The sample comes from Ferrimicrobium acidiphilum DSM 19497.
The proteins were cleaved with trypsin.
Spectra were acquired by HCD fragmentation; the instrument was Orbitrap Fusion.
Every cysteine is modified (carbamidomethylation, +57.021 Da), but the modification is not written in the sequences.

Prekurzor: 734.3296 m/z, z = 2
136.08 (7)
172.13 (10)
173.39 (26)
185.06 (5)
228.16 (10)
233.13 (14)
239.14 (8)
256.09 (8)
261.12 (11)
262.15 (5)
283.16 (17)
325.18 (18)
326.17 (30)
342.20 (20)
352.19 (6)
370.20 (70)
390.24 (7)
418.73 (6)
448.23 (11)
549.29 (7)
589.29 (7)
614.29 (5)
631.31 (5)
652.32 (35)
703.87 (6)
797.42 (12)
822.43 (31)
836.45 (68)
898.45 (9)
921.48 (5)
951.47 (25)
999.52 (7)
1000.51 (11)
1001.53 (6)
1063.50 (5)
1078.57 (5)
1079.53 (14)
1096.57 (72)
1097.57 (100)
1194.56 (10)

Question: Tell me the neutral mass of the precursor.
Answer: M = (m/z − 1.00728) × 2 = 1466.645 Da.

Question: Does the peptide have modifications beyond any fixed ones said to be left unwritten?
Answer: None.

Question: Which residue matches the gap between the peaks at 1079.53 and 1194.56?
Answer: For a gap of 115.03, the match is aspartate (D), with residue mass 115.03.

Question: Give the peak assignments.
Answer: y2 262.15; y3 448.23; y5 652.32; y7 822.43; y8 951.47; y9 1079.53; y10 1194.56; b2-H2O 185.06; b3-H2O 256.09

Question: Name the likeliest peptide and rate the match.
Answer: DSADQEGIGFWSR
Confidence in the match: 99%
Not ruled out: -